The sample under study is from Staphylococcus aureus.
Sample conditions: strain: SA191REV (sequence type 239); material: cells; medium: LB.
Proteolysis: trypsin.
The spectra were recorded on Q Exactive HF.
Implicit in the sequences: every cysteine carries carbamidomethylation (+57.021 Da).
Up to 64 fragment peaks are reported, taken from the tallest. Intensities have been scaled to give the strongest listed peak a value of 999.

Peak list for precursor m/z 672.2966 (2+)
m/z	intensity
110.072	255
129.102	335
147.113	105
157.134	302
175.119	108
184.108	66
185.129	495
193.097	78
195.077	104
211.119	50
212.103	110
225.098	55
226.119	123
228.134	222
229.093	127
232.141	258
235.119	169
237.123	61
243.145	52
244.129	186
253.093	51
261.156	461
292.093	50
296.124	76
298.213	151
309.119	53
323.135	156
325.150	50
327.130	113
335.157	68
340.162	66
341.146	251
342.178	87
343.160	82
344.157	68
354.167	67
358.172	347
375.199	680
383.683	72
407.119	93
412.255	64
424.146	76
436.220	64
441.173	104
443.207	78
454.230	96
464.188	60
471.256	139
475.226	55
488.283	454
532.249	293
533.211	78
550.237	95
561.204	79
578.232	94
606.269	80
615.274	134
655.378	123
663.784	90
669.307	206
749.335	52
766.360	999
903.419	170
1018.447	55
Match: NPNDHPHGGGEGR
Posterior probability: 99%
Calculated mass: 1342.5763 Da | Mass error: +1.8 ppm | Explained intensity: 40% | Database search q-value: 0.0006 | Taxon: Staphylococcus aureus | Order not fixed by the main ion series: G9-E11
Fragment assignments:
m/z 110.072: Imm-H
m/z 175.119: y1
m/z 184.108: a2
m/z 195.077: b2-NH3
m/z 212.103: b2
m/z 232.141: y2
m/z 309.119: b3-NH3
m/z 327.130: internal PND
m/z 335.157: y7++
m/z 344.157: y3-NH3
m/z 383.683: y8++
m/z 424.146: b4-NH3
m/z 441.173: b4
m/z 443.207: y9-H2O++
m/z 464.188: internal PNDH
m/z 475.226: y5
m/z 532.249: y6
m/z 550.237: a5
m/z 561.204: b5-NH3
m/z 578.232: b5
m/z 606.269: y12-H2O++
m/z 615.274: y12++
m/z 663.784: precursor-NH3++
m/z 669.307: y7
m/z 749.335: y8-NH3
m/z 766.360: y8
m/z 903.419: y9
m/z 1018.447: y10